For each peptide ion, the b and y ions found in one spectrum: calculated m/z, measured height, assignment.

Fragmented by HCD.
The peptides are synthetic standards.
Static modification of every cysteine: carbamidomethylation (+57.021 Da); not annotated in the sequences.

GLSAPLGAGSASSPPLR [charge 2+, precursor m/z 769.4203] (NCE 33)
171.113  277 b2
175.119  101 y1
258.145  348 b3
288.203  9 y2
329.182  53 b4
385.256  38 y3
426.235  53 b5
482.309  373 y4
539.319  19 b6
556.807  43 y12²⁺
569.341  142 y5
596.340  83 b7
605.333  620 y13²⁺
640.852  77 y14²⁺
656.373  196 y6
667.377  17 b8
727.410  170 y7
740.910  20 y16²⁺
814.442  161 y8
871.463  604 y9
942.500  270 y10
969.500  9 b12
999.522  837 y11
1112.606  193 y12
1209.659  1000 y13
1280.696  38 y14
1367.728  40 y15

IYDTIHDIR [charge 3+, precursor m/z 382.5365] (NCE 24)
175.119  61 y1
270.648  199 y4²⁺
277.155  47 b2
288.203  700 y2
327.190  97 y5²⁺
377.714  251 y6²⁺
403.230  168 y3
435.227  625 y7²⁺
516.759  1000 y8²⁺
540.289  488 y4
653.373  163 y5
754.421  203 y6
869.448  114 y7

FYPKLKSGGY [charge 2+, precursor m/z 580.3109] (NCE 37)
182.081  226 y1
239.103  144 y2
296.124  31 y3
311.139  91 b2
376.719  126 y7²⁺
383.156  119 y4
425.245  834 y8²⁺
461.263  47 b8²⁺
506.777  85 y9²⁺
511.251  712 y5
624.335  1000 y6
649.371  13 b5
752.430  719 y7
849.483  914 y8
1012.546  19 y9

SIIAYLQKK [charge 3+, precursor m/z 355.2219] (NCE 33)
147.113  228 y1
201.123  303 b2
275.208  725 y2
314.207  46 b3
340.211  197 y5²⁺
375.729  156 y6²⁺
403.266  336 y3
432.271  52 y7²⁺
516.350  755 y4
679.414  825 y5
750.451  1000 y6
863.535  28 y7

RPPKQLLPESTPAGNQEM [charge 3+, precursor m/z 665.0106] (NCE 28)
150.058  552 y1
254.161  73 b2
279.101  189 y2
360.729  102 b6²⁺
407.159  45 y3
417.271  542 b7²⁺
465.798  45 b8²⁺
479.309  29 b4
530.319  109 b9²⁺
573.835  99 b10²⁺
607.367  35 b5
624.359  933 b11²⁺
672.885  68 b12²⁺
708.404  979 b13²⁺
720.452  60 b6
736.915  1000 b14²⁺
746.314  152 y7
793.936  915 b15²⁺
833.536  409 b7
857.965  907 b16²⁺
922.487  477 b17²⁺
1059.631  38 b9
1247.711  193 b11